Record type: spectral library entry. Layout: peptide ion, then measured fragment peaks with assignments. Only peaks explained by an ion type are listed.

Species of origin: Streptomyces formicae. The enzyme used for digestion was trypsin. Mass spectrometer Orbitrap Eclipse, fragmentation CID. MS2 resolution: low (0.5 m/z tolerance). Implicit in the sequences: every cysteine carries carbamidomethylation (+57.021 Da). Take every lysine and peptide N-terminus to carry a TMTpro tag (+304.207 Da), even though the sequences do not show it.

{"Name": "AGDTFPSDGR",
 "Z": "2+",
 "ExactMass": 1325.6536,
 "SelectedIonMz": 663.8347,
 "peaks": {"232.11": [26, "y2"], "376.20": [13, "b1"], "531.27": [8, "y5"], "548.26": [87, "b3"], "649.31": [7, "b4"], "654.77": [38, "parent-18(2+)"], "779.39": [59, "y7"], "796.39": [22, "b5"], "951.38": [9, "y9"], "1095.56": [100, "b8"], "1152.58": [8, "b9"]}}
Certainty: very strong

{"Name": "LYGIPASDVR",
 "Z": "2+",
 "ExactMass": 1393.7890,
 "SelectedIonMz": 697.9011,
 "peaks": {"257.12": [3, "y2-17"], "274.21": [44, "y2"], "390.28": [5, "a1"], "418.25": [19, "b1"], "581.45": [6, "b2"], "638.34": [5, "b3"], "644.32": [16, "y6"], "688.85": [14, "parent-18(2+)"], "723.46": [4, "a4"], "751.44": [38, "b4"], "752.40": [6, "b4 isotope"], "814.53": [6, "y8"], "977.53": [27, "y9"], "978.46": [3, "y9 isotope"], "1121.56": [100, "b8"], "1220.72": [4, "b9"]}}
Certainty: very strong

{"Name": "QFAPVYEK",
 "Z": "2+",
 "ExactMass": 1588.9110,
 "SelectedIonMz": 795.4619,
 "peaks": {"405.26": [5, "a1"], "433.29": [22, "b1"], "451.30": [26, "y1"], "552.37": [4, "a2"], "579.35": [4, "y7(2+)"], "580.35": [32, "y2 or b2"], "623.38": [7, "a3"], "651.36": [80, "b3"], "743.43": [21, "y3"], "786.46": [33, "parent-18(2+)"], "939.54": [100, "y5"], "940.46": [8, "y5 isotope"], "1010.51": [36, "y6 or b6"], "1139.59": [20, "b7"], "1140.46": [5, "b7 isotope"], "1157.58": [34, "y7"], "1158.63": [10, "y7 isotope"]}}
Certainty: very strong

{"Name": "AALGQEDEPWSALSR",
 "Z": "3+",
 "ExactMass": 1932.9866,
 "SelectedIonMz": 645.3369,
 "peaks": {"245.05": [8, "y2-17"], "262.12": [22, "y2"], "375.25": [22, "y3"], "408.74": [79, "y7(2+)"], "437.73": [30, "b6(2+)"], "446.23": [18, "y4"], "447.27": [27, "b2"], "473.20": [11, "y8(2+)"], "495.38": [33, "b7(2+)"], "533.32": [30, "y5"], "550.83": [7, "b8-18(2+)"], "559.74": [45, "b8(2+)"], "560.39": [65, "b3"], "595.35": [7, "y10(2+)"], "608.18": [8, "b9(2+)"], "617.34": [13, "b4"], "687.95": [8, "y12(2+)"], "701.29": [13, "b10(2+)"], "719.44": [24, "y6"], "744.84": [16, "b11(2+) or y13(2+)"], "745.48": [34, "b5"], "816.46": [100, "y7"], "817.43": [29, "y7 isotope"], "836.86": [35, "b13(2+)"], "874.50": [21, "b6"], "880.47": [10, "b14(2+)"], "945.45": [17, "y8"], "989.48": [10, "b7"], "1060.52": [25, "y9"], "1061.58": [8, "y9 isotope"], "1118.56": [58, "b8"], "1119.58": [15, "b8 isotope"], "1189.52": [7, "y10"]}}
Certainty: very strong